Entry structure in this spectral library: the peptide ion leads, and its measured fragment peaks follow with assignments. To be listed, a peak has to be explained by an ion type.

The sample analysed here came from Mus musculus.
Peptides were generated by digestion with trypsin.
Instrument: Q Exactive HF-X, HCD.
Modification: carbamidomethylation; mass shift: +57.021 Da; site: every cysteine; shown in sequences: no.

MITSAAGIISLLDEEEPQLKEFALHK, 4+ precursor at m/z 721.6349
mass_to_charge = 1210.694 rel_int = 23 annotation = y10,
mass_to_charge = 1070.073 rel_int = 20 annotation = y18²⁺,
mass_to_charge = 1013.529 rel_int = 35 annotation = y17²⁺,
mass_to_charge = 970.515 rel_int = 16 annotation = y16²⁺+i,
mass_to_charge = 970.011 rel_int = 12 annotation = y16²⁺,
mass_to_charge = 945.502 rel_int = 7 annotation = b10,
mass_to_charge = 927.506 rel_int = 19 annotation = b10-H2O,
mass_to_charge = 913.468 rel_int = 60 annotation = y15²⁺,
mass_to_charge = 904.970 rel_int = 8 annotation = y15-NH3²⁺,
mass_to_charge = 904.467 rel_int = 6 annotation = y15-H2O²⁺,
mass_to_charge = 872.499 rel_int = 13 annotation = y7,
mass_to_charge = 858.464 rel_int = 11 annotation = b9,
mass_to_charge = 856.930 rel_int = 100 annotation = y14²⁺,
mass_to_charge = 848.408 rel_int = 6 annotation = y14-NH3²⁺,
mass_to_charge = 847.923 rel_int = 7 annotation = y14-H2O²⁺,
mass_to_charge = 799.411 rel_int = 22 annotation = y13²⁺,
mass_to_charge = 790.410 rel_int = 12 annotation = y13-H2O²⁺,
mass_to_charge = 745.391 rel_int = 30 annotation = b8,
mass_to_charge = 744.406 rel_int = 6 annotation = y6,
mass_to_charge = 735.393 rel_int = 14 annotation = y12²⁺+i,
mass_to_charge = 734.892 rel_int = 13 annotation = y12²⁺,
mass_to_charge = 727.384 rel_int = 12 annotation = b8-H2O,
mass_to_charge = 726.387 rel_int = 5 annotation = y6-H2O,
mass_to_charge = 670.377 rel_int = 7 annotation = y11²⁺,
mass_to_charge = 632.308 rel_int = 25 annotation = b7,
mass_to_charge = 614.289 rel_int = 8 annotation = b7-H2O,
mass_to_charge = 605.853 rel_int = 26 annotation = y10²⁺,
mass_to_charge = 374.121 rel_int = 7 annotation = int. DEE,
mass_to_charge = 284.171 rel_int = 21 annotation = y2,
mass_to_charge = 266.160 rel_int = 6 annotation = y2-H2O,
mass_to_charge = 259.095 rel_int = 5 annotation = int. EE,
mass_to_charge = 245.132 rel_int = 18 annotation = b2,
mass_to_charge = 217.137 rel_int = 71 annotation = a2,
mass_to_charge = 201.124 rel_int = 18 annotation = int. IS,
mass_to_charge = 183.113 rel_int = 8 annotation = int. IS-H2O,
mass_to_charge = 173.129 rel_int = 27 annotation = int. IS-CO,
mass_to_charge = 129.102 rel_int = 16 annotation = y1-H2O,
mass_to_charge = 120.081 rel_int = 16 annotation = Imm-F,
mass_to_charge = 110.072 rel_int = 16 annotation = Imm-H,
mass_to_charge = 104.054 rel_int = 14 annotation = Imm-M
P(correct): 99%

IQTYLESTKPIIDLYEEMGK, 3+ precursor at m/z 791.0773
mass_to_charge = 1307.661 rel_int = 81 annotation = y11,
mass_to_charge = 1129.580 rel_int = 11 annotation = y19²⁺,
mass_to_charge = 1121.055 rel_int = 19 annotation = y19-NH3²⁺,
mass_to_charge = 1097.526 rel_int = 20 annotation = y9,
mass_to_charge = 1065.539 rel_int = 91 annotation = y18²⁺,
mass_to_charge = 1015.015 rel_int = 21 annotation = y17²⁺,
mass_to_charge = 984.439 rel_int = 30 annotation = y8,
mass_to_charge = 933.482 rel_int = 26 annotation = y16²⁺,
mass_to_charge = 876.942 rel_int = 27 annotation = y15²⁺,
mass_to_charge = 869.407 rel_int = 18 annotation = y7,
mass_to_charge = 812.421 rel_int = 12 annotation = y14²⁺,
mass_to_charge = 718.381 rel_int = 12 annotation = y12²⁺,
mass_to_charge = 654.338 rel_int = 15 annotation = y11²⁺,
mass_to_charge = 593.264 rel_int = 14 annotation = y5,
mass_to_charge = 464.221 rel_int = 11 annotation = y4,
mass_to_charge = 343.199 rel_int = 20 annotation = b3,
mass_to_charge = 335.176 rel_int = 19 annotation = y3,
mass_to_charge = 325.188 rel_int = 13 annotation = b3-H2O,
mass_to_charge = 265.119 rel_int = 21 annotation = int. TY,
mass_to_charge = 242.150 rel_int = 100 annotation = b2,
mass_to_charge = 237.124 rel_int = 22 annotation = int. TY-CO,
mass_to_charge = 230.151 rel_int = 12 annotation = int. TK,
mass_to_charge = 230.114 rel_int = 12 annotation = int. QT,
mass_to_charge = 225.124 rel_int = 36 annotation = b2-NH3,
mass_to_charge = 204.134 rel_int = 21 annotation = y2,
mass_to_charge = 147.113 rel_int = 23 annotation = y1,
mass_to_charge = 136.076 rel_int = 78 annotation = Imm-Y,
mass_to_charge = 130.086 rel_int = 16 annotation = y1-NH3,
mass_to_charge = 129.103 rel_int = 90 annotation = y1-H2O,
mass_to_charge = 101.072 rel_int = 33 annotation = Imm-Q
P(correct): 99%

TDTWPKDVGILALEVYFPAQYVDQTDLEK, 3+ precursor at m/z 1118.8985
mass_to_charge = 1716.798 rel_int = 11 annotation = y14,
mass_to_charge = 1553.742 rel_int = 25 annotation = y13,
mass_to_charge = 1539.814 rel_int = 6 annotation = b14,
mass_to_charge = 1406.681 rel_int = 100 annotation = y12,
mass_to_charge = 1309.626 rel_int = 8 annotation = y11,
mass_to_charge = 1297.674 rel_int = 26 annotation = b12,
mass_to_charge = 1238.600 rel_int = 8 annotation = y10,
mass_to_charge = 1226.637 rel_int = 15 annotation = b11,
mass_to_charge = 1113.558 rel_int = 22 annotation = b10,
mass_to_charge = 1110.537 rel_int = 20 annotation = y9,
mass_to_charge = 1000.475 rel_int = 6 annotation = b9,
mass_to_charge = 947.461 rel_int = 14 annotation = y8,
mass_to_charge = 943.457 rel_int = 7 annotation = b8,
mass_to_charge = 848.396 rel_int = 21 annotation = y7,
mass_to_charge = 819.946 rel_int = 12 annotation = b15²⁺,
mass_to_charge = 777.378 rel_int = 22 annotation = y13²⁺,
mass_to_charge = 770.408 rel_int = 56 annotation = b14²⁺,
mass_to_charge = 761.395 rel_int = 6 annotation = b14-H2O²⁺,
mass_to_charge = 733.376 rel_int = 12 annotation = y6,
mass_to_charge = 705.886 rel_int = 35 annotation = b13²⁺,
mass_to_charge = 703.844 rel_int = 40 annotation = y12²⁺,
mass_to_charge = 674.315 rel_int = 5 annotation = int. PAQYVD,
mass_to_charge = 649.343 rel_int = 76 annotation = b12²⁺,
mass_to_charge = 640.339 rel_int = 9 annotation = b12-H2O²⁺,
mass_to_charge = 613.825 rel_int = 37 annotation = b11²⁺,
mass_to_charge = 610.358 rel_int = 19 annotation = int. PKDVGI,
mass_to_charge = 605.317 rel_int = 11 annotation = y5,
mass_to_charge = 559.292 rel_int = 5 annotation = int. PAQYV,
mass_to_charge = 557.280 rel_int = 10 annotation = b10²⁺,
mass_to_charge = 504.210 rel_int = 9 annotation = b4,
mass_to_charge = 486.198 rel_int = 9 annotation = b4-H2O,
mass_to_charge = 427.256 rel_int = 7 annotation = int. LALE,
mass_to_charge = 342.202 rel_int = 6 annotation = int. LEV,
mass_to_charge = 318.131 rel_int = 6 annotation = b3,
mass_to_charge = 314.172 rel_int = 11 annotation = int. ALE,
mass_to_charge = 297.156 rel_int = 14 annotation = int. PAQ,
mass_to_charge = 263.139 rel_int = 5 annotation = int. VY,
mass_to_charge = 243.135 rel_int = 17 annotation = int. LE,
mass_to_charge = 185.129 rel_int = 12 annotation = int. LA,
mass_to_charge = 159.092 rel_int = 9 annotation = Imm-W,
mass_to_charge = 157.134 rel_int = 5 annotation = int. LA-CO,
mass_to_charge = 147.113 rel_int = 10 annotation = y1,
mass_to_charge = 136.076 rel_int = 10 annotation = Imm-Y,
mass_to_charge = 130.087 rel_int = 5 annotation = y1-NH3,
mass_to_charge = 129.102 rel_int = 8 annotation = y1-H2O,
mass_to_charge = 120.081 rel_int = 7 annotation = Imm-F
P(correct): 99%